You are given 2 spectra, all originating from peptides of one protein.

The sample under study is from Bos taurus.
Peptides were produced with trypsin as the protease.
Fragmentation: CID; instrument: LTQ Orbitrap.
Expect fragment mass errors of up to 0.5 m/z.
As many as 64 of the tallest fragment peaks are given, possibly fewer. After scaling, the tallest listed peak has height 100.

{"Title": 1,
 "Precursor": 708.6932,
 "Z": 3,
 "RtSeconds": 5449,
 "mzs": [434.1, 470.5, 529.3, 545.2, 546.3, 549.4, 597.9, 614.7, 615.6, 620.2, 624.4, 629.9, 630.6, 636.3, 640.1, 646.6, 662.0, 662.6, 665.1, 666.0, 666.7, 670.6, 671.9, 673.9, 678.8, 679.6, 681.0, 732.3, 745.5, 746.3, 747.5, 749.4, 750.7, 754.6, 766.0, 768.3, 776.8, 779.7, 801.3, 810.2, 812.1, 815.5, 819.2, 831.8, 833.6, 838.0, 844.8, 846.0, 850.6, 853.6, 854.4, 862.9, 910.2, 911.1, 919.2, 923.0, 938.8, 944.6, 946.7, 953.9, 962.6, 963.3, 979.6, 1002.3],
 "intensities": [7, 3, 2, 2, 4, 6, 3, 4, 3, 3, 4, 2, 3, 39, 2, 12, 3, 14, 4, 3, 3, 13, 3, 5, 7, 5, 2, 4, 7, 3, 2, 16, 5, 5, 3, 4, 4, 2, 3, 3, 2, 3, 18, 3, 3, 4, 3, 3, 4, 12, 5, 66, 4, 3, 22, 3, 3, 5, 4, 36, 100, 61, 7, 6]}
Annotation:
- 549.4: y5
- 662.6: y6 +L
- 749.4: y7 +S
- 850.6: y8 +T
- 979.6: y9 +E
- 646.6: y12^2 +PSK
- 819.2: y15^2 +EES
- 862.9: y16^2 +S
- 919.2: y17^2 +L
- 962.6: y18^2 +S
- 853.6: y16-H2O^2
Candidate peptides:
#1 SLSLSEESPSKETSLDISSK (0.99)

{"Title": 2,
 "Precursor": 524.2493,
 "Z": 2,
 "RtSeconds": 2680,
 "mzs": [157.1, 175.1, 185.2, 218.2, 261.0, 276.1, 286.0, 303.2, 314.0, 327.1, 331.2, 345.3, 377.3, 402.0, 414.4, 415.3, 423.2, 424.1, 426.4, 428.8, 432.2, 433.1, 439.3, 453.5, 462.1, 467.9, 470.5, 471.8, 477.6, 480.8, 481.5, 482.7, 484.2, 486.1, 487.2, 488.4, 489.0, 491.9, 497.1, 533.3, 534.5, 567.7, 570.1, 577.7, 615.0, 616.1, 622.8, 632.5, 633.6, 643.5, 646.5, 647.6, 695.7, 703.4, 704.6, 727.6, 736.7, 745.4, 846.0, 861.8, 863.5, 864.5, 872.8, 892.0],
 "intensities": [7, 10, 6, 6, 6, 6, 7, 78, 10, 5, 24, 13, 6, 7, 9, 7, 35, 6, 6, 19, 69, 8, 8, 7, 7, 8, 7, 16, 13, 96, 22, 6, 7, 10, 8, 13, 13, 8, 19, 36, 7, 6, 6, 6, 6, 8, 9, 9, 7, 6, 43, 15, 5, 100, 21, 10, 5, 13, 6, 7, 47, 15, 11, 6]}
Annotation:
- 175.1: y1 +R
- 303.2: y2 +Q
- 432.2: y3 +E
- 533.3: y4 +T
- 646.5: y5 +L
- 703.4: y6 +G
- 863.5: y7 +C(+57.02)
- 480.8: y8^2 +P
- 185.2: b2 +SP
- 345.3: b3 +C(+57.02)
- 745.4: b7
- 423.2: y7-H2O^2
- 471.8: y8-H2O^2
- 327.1: b3-H2O
- 433.1: y3 isotope
- 534.5: y4 isotope
- 647.6: y5 isotope
- 704.6: y6 isotope
- 864.5: y7 isotope
Candidate peptides:
#1 SPC(+57.02)GLTEQR (0.99)

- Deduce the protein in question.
  Microtubule associated protein 1A (MAP1A, A0A3Q1M9Z4).